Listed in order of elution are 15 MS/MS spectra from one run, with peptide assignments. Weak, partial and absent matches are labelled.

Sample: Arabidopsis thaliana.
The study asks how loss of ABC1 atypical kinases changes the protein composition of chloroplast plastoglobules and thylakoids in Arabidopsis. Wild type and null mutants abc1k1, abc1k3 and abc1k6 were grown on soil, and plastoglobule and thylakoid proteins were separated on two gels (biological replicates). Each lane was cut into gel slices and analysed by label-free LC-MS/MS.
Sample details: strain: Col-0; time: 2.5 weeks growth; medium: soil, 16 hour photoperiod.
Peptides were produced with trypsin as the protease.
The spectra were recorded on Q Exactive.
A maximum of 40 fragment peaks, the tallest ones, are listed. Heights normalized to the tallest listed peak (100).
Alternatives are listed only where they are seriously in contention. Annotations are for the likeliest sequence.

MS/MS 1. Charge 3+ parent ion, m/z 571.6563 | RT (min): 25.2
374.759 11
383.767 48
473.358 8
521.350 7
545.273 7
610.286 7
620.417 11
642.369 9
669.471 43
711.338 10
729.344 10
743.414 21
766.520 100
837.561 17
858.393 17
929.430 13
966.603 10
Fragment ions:
669.471  y6
766.520  y7
383.767  y7^2
837.561  y8
966.603  y9
642.369  y12^2
743.414  y14^2
729.344  b7-H2O
858.393  b8-H2O
929.430  b9-H2O
521.350  internal PPVKV
620.417  internal PPVKVV
Best hit: QVTTDTTEAPPVKVVK
Reliability: 90%
Close rivals: none
Backbone bonds with an ion: 6 of 15
Order not fixed by the main ion series: Q1-V2, D5-T7, P11-K16

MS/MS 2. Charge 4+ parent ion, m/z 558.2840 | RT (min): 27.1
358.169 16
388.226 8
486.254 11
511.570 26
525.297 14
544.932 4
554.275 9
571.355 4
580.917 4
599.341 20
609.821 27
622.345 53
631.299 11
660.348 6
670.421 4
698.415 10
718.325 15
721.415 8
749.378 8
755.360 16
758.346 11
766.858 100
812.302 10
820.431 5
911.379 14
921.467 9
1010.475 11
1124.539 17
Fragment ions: nothing assigned
Best hit: no peptide assigned

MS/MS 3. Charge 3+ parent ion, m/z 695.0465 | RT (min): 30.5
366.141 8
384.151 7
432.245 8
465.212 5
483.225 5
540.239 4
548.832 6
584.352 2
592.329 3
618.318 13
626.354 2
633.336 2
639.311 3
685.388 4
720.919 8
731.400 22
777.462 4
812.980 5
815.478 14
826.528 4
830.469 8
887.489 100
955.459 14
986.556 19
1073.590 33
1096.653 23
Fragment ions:
815.478  y7
1096.653  y10
548.832  y10^2
584.352  y11^2
720.919  y14^2
777.462  y15^2
812.980  y16^2
626.354  y12-NH3^2
Best hit: AGEAEALATTAPLAPVTSQRK as its M+1 isotope
Reliability: 90%
Close rivals: none
Backbone bonds with an ion: 6 of 20
Order not fixed by the main ion series: A1-E5, A8-T10, P12-A14, P15-K21

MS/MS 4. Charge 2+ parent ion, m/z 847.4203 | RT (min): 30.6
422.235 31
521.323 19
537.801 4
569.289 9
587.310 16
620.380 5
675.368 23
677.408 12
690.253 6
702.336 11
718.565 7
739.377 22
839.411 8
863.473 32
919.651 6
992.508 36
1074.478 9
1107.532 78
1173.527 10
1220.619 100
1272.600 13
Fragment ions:
422.235  y4
620.380  y6
677.408  y7
863.473  y9
992.508  y10
1107.532  y11
1220.619  y12
739.377  y14^2
587.310  b5
702.336  b6
1074.478  b10
1173.527  b11
1272.600  b12
569.289  b5-H2O
Best hit: SEEKLDEGEGVVGAFK
Reliability: 99%
Close rivals: none
Backbone bonds with an ion: 9 of 15
Order not fixed by the main ion series: S1-E2, E3-K4, G8-E9, G13-K16

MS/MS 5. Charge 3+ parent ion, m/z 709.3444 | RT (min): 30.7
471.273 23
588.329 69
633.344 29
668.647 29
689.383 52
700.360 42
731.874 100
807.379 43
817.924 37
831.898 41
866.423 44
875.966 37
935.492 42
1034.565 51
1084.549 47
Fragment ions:
588.329  y5
689.383  y6
935.492  y8
1034.565  y9
731.874  y13^2
817.924  y15^2
866.423  y16-H2O^2
Best hit: DNFDATSNLNVM(ox)VTPTDKK
Reliability: 90%
Close rivals: none
Backbone bonds with an ion: 6 of 18
Order not fixed by the main ion series: D1-D4, A5-T6, S7-N10, M12-V13, P15-K19

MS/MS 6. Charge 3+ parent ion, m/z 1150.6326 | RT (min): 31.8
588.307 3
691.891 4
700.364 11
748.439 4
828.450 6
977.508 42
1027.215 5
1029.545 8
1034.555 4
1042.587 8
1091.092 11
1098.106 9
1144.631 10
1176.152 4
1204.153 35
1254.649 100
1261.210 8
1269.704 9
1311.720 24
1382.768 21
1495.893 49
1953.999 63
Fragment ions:
588.307  y6
1029.545  y11
1254.649  y13
1953.999  y20
977.508  y20^2
1204.153  y25^2
700.364  b6
828.450  b7
1042.587  b9
1269.704  b12
1382.768  b13
691.891  b13^2
1495.893  b14
748.439  b14^2
1098.106  b21^2
1144.631  precursor-NH3^3
Best hit: IKEAEEKTLGGILLPSTAQSKPQGGEVVAVGEGR as its M+1 isotope
Reliability: 90%
Close rivals: none
Backbone bonds with an ion: 9 of 33
Order not fixed by the main ion series: I1-E6, T8-L9, G10-I12, P15-K21, P22-Q23, G24-V28, A29-R34

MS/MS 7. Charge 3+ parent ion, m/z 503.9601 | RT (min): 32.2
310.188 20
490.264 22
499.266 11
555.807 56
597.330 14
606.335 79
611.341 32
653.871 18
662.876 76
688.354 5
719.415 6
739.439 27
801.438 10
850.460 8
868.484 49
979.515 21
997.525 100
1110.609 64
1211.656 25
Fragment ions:
611.341  y5
739.439  y6
868.484  y7
997.525  y8
499.266  y8^2
1110.609  y9
555.807  y9^2
1211.656  y10
606.335  y10^2
662.876  y11^2
719.415  y12^2
979.515  y8-H2O
490.264  y8-H2O^2
597.330  y10-H2O^2
653.871  y11-H2O^2
Best hit: ALLTLEEKSLTYK as its M+1 isotope
Reliability: 99%
Close rivals: none
Backbone bonds with an ion: 8 of 12
Order not fixed by the main ion series: S9-K13

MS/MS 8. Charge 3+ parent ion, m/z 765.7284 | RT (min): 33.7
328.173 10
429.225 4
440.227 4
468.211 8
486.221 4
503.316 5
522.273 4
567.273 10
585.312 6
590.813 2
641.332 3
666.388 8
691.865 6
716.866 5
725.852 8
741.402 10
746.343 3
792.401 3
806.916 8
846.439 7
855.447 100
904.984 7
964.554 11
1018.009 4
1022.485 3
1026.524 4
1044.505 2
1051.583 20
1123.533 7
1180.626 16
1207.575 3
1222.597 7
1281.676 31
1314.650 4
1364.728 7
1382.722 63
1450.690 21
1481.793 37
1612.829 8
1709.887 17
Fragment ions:
503.316  y4
666.388  y5
964.554  y8
1051.583  y9
1180.626  y10
590.813  y10^2
1281.676  y11
1382.722  y12
691.865  y12^2
1481.793  y13
741.402  y13^2
1612.829  y14
806.916  y14^2
1709.887  y15
855.447  y15^2
904.984  y16^2
1026.524  y18^2
486.221  b4
1364.728  y12-H2O
846.439  y15-H2O^2
1018.009  y18-NH3^2
468.211  b4-H2O
567.273  b5-H2O
328.173  internal VPM
Best hit: ELENVPMVTTESGLQYKDIK as its M+1 isotope
Reliability: 99%
Close rivals: none
Backbone bonds with an ion: 12 of 19
Order not fixed by the main ion series: E1-L2, E3-N4, G13-Q15, K17-K20

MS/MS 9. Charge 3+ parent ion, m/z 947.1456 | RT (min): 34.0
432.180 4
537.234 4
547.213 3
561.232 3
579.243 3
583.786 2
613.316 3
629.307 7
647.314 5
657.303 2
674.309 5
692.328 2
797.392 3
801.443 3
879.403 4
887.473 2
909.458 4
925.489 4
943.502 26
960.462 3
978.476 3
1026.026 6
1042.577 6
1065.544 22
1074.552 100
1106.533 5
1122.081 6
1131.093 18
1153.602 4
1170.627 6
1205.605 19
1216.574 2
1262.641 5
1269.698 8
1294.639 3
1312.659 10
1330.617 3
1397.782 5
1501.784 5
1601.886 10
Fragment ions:
647.314  y5
943.502  y8
1042.577  y9
1170.627  y10
1269.698  y11
1397.782  y12
1601.886  y14
801.443  y14^2
887.473  y16^2
1026.026  y18^2
1074.552  y19^2
1131.093  y20^2
1312.659  y23^2
432.180  b4
579.243  b5
692.328  b6
629.307  y5-H2O
925.489  y8-H2O
1153.602  y10-NH3
1065.544  y19-H2O^2
1122.081  y20-H2O^2
561.232  b5-H2O
674.309  b6-H2O
1294.639  b23-H2O^2
547.213  internal PYNGD
613.316  internal PAKW(ox)N
Best hit: TNTDFLPYNGDGFKVQVPAKW(ox)NPSK
Reliability: 55%
Close rivals: TNTDFLPYNGDGFKVQVPAKWNP(ox)SK (confidence 15%); another sequence or form (confidence 30%)

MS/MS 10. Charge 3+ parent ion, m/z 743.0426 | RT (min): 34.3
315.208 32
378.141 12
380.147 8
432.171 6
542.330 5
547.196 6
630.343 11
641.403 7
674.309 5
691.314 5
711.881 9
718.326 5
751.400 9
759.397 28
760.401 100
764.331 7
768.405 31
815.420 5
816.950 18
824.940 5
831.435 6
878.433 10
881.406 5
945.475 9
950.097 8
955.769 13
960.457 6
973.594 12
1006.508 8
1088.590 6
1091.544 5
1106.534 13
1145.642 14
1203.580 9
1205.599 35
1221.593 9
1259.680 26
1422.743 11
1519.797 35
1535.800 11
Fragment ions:
315.208  y3
542.330  y5
641.403  y6
973.594  y9
1088.590  y10
1145.642  y11
1259.680  y12
630.343  y12^2
1422.743  y13
711.881  y13^2
1535.800  y14
768.405  y14^2
824.940  y15^2
1006.508  y18^2
432.171  b4
759.397  y14-H2O^2
674.309  b6-H2O
Best hit: TNTDFLP(ox)YNGDGFKVQVPAK
Reliability: 50%
Close rivals: another sequence or form (confidence 50%)

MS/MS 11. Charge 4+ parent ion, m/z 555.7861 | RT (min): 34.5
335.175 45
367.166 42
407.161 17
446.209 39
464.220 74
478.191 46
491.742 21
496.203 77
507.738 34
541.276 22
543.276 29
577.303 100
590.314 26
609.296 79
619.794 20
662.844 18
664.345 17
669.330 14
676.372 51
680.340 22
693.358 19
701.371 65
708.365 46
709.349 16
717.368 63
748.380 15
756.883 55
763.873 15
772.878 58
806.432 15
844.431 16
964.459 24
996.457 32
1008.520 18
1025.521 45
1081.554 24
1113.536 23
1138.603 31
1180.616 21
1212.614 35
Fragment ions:
335.175  y3
464.220  y4
577.303  y5
676.372  y6
1008.520  y9
407.161  b3
507.738  b8^2
1113.536  b9
1212.614  b10
680.340  b11^2
772.878  b13^2
446.209  y4-H2O
844.431  y8-NH3
996.457  b8-H2O
763.873  b13-H2O^2
Best hit: TSW(diox)LDNKHVVFGQVIEGMK
Reliability: 85%
Close rivals: another sequence or form (confidence 15%)
Backbone bonds with an ion: 9 of 18
Order not fixed by the main ion series: T1-W3, L4-H8, G12-Q13, G17-K19

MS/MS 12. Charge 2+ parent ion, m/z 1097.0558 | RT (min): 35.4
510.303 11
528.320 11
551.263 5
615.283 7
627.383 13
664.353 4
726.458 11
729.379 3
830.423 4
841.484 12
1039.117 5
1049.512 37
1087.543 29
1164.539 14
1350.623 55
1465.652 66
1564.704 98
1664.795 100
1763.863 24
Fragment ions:
615.283  y5
1049.512  y9
1164.539  y10
1350.623  y11
1465.652  y12
1564.704  y13
528.320  b5
627.383  b6
726.458  b7
841.484  b8
510.303  b5-H2O
1087.543  precursor-NH3^2
Best hit: KGDKVVVDWDGYTIGYYGR as its M+2 isotope
Reliability: 90%
Close rivals: none
Backbone bonds with an ion: 7 of 18
Order not fixed by the main ion series: K1-V5, G11-I14, G15-R19

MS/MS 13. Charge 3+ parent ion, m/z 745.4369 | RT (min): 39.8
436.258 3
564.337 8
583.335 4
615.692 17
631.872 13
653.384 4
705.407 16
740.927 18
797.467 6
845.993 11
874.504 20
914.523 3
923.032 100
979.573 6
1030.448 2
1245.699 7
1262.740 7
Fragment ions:
653.384  y6
1262.740  y12
631.872  y12^2
705.407  y13^2
740.927  y14^2
797.467  y15^2
845.993  y16^2
874.504  y17^2
923.032  y18^2
615.692  y18^3
979.573  y19^2
1245.699  y12-NH3
914.523  y18-NH3^2
436.258  internal PGPLA
Best hit: LYIPGPLAFPK(fo)GLVSAPGRPR
Reliability: 45%
Close rivals: LYIPGPLAFPKGLVS(fo)APGRPR (confidence 40%)

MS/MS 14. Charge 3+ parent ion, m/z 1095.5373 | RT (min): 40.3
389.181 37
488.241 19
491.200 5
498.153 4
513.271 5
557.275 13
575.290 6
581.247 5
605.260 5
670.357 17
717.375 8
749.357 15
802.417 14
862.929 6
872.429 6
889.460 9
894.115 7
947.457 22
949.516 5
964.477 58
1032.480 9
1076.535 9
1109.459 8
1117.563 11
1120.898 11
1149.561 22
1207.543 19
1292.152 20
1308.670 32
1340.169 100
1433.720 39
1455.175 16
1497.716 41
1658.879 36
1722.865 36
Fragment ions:
1497.716  y13
749.357  y13^2
1722.865  y15
1149.561  y21^2
1340.169  y25^2
605.260  b5
1433.720  y13-CH4SO
Best hit: EFVDNPNGLFSAQAAPKPPPAM(ox)YFITEGMK as its M+1 isotope
Reliability: 40%
Close rivals: EFVDNPNGLFSAQAAPKPPPAMYFITEGM(ox)K as its M+1 isotope (confidence 10%); another sequence or form (confidence 50%)

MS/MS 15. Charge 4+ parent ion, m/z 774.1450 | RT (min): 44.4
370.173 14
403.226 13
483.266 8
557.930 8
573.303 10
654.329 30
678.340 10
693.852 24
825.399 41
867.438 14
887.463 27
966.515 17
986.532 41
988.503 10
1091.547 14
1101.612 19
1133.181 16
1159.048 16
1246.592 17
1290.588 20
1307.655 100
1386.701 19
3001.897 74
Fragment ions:
678.340  y6
825.399  y7
1307.655  y12
654.329  y12^2
867.438  b9
966.515  b10
1091.547  b12-NH3
370.173  internal PSGQ
Best hit: GPSPPVGFQVAANYVAMVPSGQIFDSSLEK as its M+1 isotope
Reliability: 60%
Close rivals: another sequence or form (confidence 40%)